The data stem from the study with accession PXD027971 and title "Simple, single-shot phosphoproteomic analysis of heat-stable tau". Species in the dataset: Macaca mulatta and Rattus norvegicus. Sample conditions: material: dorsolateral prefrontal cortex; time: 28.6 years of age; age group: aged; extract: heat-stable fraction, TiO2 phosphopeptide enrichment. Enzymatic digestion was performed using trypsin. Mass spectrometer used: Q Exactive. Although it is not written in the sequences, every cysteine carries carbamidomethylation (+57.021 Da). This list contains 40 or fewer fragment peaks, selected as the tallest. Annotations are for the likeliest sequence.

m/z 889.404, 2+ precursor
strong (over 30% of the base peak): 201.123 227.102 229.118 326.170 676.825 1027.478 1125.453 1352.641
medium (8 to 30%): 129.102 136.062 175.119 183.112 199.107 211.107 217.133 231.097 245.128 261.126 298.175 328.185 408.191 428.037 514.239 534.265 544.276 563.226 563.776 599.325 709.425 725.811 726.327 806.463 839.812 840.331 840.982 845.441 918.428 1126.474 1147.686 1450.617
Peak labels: 175.119: y(1), 199.107: int. PE-28, 201.123: a(2), 211.107: b(2)-18, 227.102: int. PE, 229.118: b(2), 326.170: int. VPE, 328.185: b(3), 514.239: y(9)-98^2+, 544.276: y(5)-98, 563.226: y(9)^2+, 563.776: y(10)-98^2+, 676.825: y(12)-98^2+, 725.811: y(12)^2+, 1027.478: y(9)-98, 1125.453: y(9), 1352.641: y(12)-98, 1450.617: y(12)
Call: EVVPEVPEEQGS(+79.97)KDR
Conf.: 90%
Modified residues: phosphorylation on S12
Theoretical neutral mass: 1776.7931 Da
Backbone bonds with an ion: 4 of 14
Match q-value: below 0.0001
Observed mass: 1776.793 Da